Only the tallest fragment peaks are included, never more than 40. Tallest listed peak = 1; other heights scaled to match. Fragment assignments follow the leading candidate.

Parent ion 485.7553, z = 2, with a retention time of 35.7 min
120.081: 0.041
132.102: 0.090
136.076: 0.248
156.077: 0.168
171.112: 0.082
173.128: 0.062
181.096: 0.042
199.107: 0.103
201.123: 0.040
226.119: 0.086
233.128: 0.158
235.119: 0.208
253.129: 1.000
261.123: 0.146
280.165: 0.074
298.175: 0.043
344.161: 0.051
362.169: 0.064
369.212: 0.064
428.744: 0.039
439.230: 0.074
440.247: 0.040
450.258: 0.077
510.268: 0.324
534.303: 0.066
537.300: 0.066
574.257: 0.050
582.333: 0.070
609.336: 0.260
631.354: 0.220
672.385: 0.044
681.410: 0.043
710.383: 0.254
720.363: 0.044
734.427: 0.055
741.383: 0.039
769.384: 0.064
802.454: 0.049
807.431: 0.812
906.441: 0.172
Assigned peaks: 136.08 (Imm-Y) | 156.08 (y(1)) | 171.11 (internal VA) | 173.13 (internal TV-CO) | 181.10 (internal PT-H2O) | 199.11 (internal PT) | 201.12 (internal TV) | 233.13 (a(2)) | 235.12 (y(2)-H2O) | 253.13 (y(2)) | 261.12 (b(2)) | 280.17 (internal PTV-H2O) | 298.18 (internal PTV) | 344.16 (b(3)-H2O) | 362.17 (b(3)) | 369.21 (internal PTVA) | 439.23 (y(4)) | 510.27 (y(5)) | 609.34 (y(6)) | 710.38 (y(7)) | 807.43 (y(8))
Putative IDs:
- YPTVASVPH: 99%
Modifications: none
Chemical formula: C45H67N11O13
Theoretical neutral mass: 969.4920 Da
Precursor mass error: +4.2 ppm
Bonds covered: 7 of 8
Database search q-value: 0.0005
Stretches of unproven order: S6-V7

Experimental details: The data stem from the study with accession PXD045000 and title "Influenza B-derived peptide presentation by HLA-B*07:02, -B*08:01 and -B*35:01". Taxon: Homo sapiens. The sample: strain: C1R.B*07:02; material: B-lymphoblastoid cells; genotype: transfected with HLA-B*07:02; treatment: uninfected; extract: HLA class I peptides immunopurified with W6/32 antibody; fraction: pool 2. Which protease was used? None; the peptides were measured undigested. The peptides were measured on Q Exactive.